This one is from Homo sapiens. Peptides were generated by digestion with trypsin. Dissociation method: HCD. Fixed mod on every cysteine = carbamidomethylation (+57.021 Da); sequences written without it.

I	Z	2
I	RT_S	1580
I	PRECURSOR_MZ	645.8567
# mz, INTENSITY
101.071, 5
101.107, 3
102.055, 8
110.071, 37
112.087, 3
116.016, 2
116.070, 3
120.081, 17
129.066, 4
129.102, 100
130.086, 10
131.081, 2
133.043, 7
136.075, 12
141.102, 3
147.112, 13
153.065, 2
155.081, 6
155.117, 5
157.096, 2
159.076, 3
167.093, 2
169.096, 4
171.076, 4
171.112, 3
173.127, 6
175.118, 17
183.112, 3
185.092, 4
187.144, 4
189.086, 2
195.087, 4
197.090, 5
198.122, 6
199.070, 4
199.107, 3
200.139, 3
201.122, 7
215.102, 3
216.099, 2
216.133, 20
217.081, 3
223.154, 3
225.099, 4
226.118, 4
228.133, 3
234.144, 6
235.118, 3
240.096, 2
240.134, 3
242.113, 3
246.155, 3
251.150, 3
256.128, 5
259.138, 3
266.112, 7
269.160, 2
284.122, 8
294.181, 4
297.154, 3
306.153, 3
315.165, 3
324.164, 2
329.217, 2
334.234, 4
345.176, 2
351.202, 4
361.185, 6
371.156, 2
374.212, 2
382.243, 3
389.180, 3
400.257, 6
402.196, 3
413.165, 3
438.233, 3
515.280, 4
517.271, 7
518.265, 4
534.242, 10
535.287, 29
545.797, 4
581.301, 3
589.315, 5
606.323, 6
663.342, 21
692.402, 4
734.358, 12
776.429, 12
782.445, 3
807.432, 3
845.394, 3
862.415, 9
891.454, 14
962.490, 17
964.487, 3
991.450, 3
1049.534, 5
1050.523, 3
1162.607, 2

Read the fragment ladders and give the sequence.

Precursor neutral mass is 1289.699 Da (m/z 645.8567, charge state 2+).

The y-ion series, read from the C-terminus, with a start of 19.018 (water plus a proton):
y1 147.112: +128.094 = K
y2 294.181: +147.069 = F
y3 351.202: +57.021 = G
y4 438.233: +87.031 = S
y5 535.287: +97.054 = P
y6 606.323: +71.036 = A
y7 663.342: +57.019 = G
y8 776.429: +113.087 = L/I
y9 891.454: +115.025 = D
y10 962.490: +71.036 = A
Delta (MH+ - last y): 328.22 = a gap (residues unknown)

b ladder (N-terminus first), start = proton (1.007):
b2 201.122: +200.115 = perhaps L/I + S, or T + V (order unknown)
b3 329.217: +128.095 = K
b4 400.257: +71.040 = A
b5 515.280: +115.023 = D

From these steps alone: {200.115}KADLGAPSGFK. Any L could be I.

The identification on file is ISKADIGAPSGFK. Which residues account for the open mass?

The gap of 200.115 is IS, calculated 200.116.
Calculated mass 1289.698 Da; observed 1289.699 Da.

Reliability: very high, 99%
Fragment ions:
101.107,imm(K)
120.081,imm(F)
129.102,y1-H2O
130.086,y1-NH3
147.112,y1
173.127,a2
183.112,b2-H2O
201.122,b2
226.118,int GAP
242.113,int PSG
256.128,int APS
294.181,y2
315.165,int KAD
329.217,b3
351.202,y3
382.243,b4-H2O
389.180,int PSGF
400.257,b4
402.196,int SKAD
438.233,y4
515.280,b5
517.271,y5-H2O
518.265,y5-NH3
535.287,y5
545.797,y11(2+)
589.315,y12(2+)
606.323,y6
663.342,y7
776.429,y8
891.454,y9
962.490,y10